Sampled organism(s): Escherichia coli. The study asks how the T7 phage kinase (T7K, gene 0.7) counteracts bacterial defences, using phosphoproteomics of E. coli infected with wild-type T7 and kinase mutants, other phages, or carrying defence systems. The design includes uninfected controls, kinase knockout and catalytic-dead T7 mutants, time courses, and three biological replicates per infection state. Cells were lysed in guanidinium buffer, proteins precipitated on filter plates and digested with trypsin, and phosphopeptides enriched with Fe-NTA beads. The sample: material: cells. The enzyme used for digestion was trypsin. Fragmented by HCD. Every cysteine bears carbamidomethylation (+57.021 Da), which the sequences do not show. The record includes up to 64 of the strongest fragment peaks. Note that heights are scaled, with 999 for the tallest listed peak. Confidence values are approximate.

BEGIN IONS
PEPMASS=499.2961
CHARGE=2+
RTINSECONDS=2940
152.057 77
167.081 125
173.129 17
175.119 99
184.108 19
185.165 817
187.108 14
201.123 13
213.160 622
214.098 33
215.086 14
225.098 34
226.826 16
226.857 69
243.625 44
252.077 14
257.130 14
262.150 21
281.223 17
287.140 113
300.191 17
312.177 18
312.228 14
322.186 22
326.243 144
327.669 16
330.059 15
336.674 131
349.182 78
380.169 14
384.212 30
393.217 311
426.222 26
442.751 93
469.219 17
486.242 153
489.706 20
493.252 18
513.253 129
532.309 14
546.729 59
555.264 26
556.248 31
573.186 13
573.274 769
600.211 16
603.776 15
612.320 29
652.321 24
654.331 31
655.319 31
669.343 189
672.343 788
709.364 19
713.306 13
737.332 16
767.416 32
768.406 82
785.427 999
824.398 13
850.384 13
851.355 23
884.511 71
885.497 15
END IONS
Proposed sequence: LVIVSHSSR, confident
Modifications: none | Matched intensity: 82% | Bond coverage: 8 of 8 | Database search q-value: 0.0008 | From protein: PEP-dependent dihydroxyacetone kinase, phosphoryl donor subunit DhaM (dhaM, P37349) | Organism: Escherichia coli | Observed mass: 996.578 Da | Specificity: one end was not made by the enzyme | Order taken from the database: none
Interpreted peaks:
| m/z | ion |
|---|---|
| 175.119 | y1 |
| 262.150 | y2 |
| 349.182 | y3 |
| 486.242 | y4 |
| 243.625 | y4++ |
| 573.274 | y5 |
| 287.140 | y5++ |
| 672.343 | y6 |
| 336.674 | y6++ |
| 785.427 | y7 |
| 393.217 | y7++ |
| 442.751 | y8++ |
| 213.160 | b2 |
| 326.243 | b3 |
| 469.219 | y4-NH3 |
| 555.264 | y5-H2O |
| 556.248 | y5-NH3 |
| 654.331 | y6-H2O |
| 655.319 | y6-NH3 |
| 327.669 | y6-H2O++ |
| 767.416 | y7-H2O |
| 768.406 | y7-NH3 |
| 384.212 | y7-H2O++ |
| 185.165 | a2 |
| 187.108 | internal VS |
| 225.098 | internal SH |
| 300.191 | internal IVS |
| 312.228 | internal VIV |